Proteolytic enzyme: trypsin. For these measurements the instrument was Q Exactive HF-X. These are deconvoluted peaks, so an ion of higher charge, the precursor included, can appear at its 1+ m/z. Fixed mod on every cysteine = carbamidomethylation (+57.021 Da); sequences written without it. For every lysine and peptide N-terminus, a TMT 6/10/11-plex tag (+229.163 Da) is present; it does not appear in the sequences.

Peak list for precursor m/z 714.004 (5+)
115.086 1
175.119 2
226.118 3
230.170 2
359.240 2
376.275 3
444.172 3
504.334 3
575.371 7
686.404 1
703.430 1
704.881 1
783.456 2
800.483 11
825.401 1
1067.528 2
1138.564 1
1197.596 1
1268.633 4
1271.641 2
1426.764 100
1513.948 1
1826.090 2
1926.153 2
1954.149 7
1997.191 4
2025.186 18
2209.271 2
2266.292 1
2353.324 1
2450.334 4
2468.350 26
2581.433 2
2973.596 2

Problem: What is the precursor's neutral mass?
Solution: It is 3564.984 Da, since (m/z − 1.00728) × 5 gives that value.

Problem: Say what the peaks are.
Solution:
- internal PQ, 226.118
- intact tag, 230.170
- y1, 376.275
- internal PSGSD, 444.172
- y2, 504.334
- y3, 575.371
- y4-NH3, 686.404
- y4, 703.430
- y5-NH3, 783.456
- y5, 800.483
- b10, 1513.948
- b13, 1826.090
- a14, 1926.153
- b14, 1954.149
- a15, 1997.191
- b15, 2025.186
- b17, 2209.271
- b18, 2266.292
- b19, 2353.324
- b20-H2O, 2450.334
- b20, 2468.350
- b21, 2581.433
- b25-H2O, 2973.596

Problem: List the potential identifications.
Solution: LKASAVESLRPSQQAPSGSDLANPQAQK
How sure: very strong

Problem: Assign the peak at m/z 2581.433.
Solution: The peak at m/z 2581.433 is b21: the first 21 residues (LKASAVESLRPSQQAPSGSDL), charge 1+.

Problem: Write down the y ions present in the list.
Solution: y1, y2, y3, y4 and y5.